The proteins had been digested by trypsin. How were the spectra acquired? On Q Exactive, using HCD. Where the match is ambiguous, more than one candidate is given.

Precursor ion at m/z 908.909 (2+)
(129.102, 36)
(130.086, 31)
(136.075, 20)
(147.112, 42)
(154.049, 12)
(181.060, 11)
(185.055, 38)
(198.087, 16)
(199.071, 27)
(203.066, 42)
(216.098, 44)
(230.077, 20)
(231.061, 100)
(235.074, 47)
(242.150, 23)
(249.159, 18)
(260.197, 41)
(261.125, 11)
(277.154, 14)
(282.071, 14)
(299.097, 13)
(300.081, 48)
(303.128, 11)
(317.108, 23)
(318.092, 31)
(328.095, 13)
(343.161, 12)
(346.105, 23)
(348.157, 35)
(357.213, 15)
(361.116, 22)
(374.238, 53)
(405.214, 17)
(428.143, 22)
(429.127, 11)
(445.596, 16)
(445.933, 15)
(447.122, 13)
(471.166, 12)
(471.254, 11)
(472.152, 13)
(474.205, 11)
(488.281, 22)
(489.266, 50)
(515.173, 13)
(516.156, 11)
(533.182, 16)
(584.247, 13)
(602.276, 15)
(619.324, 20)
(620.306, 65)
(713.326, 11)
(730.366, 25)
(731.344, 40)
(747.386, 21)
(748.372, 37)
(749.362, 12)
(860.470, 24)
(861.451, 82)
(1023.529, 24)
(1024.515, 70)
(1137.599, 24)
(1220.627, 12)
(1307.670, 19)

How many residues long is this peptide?
The peptide is 15 residues long.

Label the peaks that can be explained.
147.112 [y1]; 260.197 [y2]; 374.238 [y3]; 488.281 [y4]; 619.324 [y5]; 747.386 [y6]; 860.470 [y7]; 1023.529 [y8]; 231.061 [b2]; 318.092 [b3]; 129.102 [y1-H2O]; 130.086 [y1-NH3]; 357.213 [y3-NH3]; 471.254 [y4-NH3]; 300.081 [b3-H2O]; 429.127 [b4-H2O]; 516.156 [b5-H2O]; 203.066 [a2]; 348.157 [internal SM[Oxidation]L]; 405.214 [internal YLQ]; 136.075 [imm Y]

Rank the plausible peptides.
1) DDSESM[Oxidation]LYLQMNNLK (almost certain, 99%)

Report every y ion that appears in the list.
y1, y2, y3, y4, y5, y6, y7 and y8.

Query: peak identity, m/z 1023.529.
Peak at m/z 1023.529, assigned y8: the last 8 residues (YLQMNNLK), charge 1+.

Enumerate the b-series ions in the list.
b2 and b3.

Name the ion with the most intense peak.
Identity of m/z 231.061: b2 - the first 2 residues (DD), charge 1+.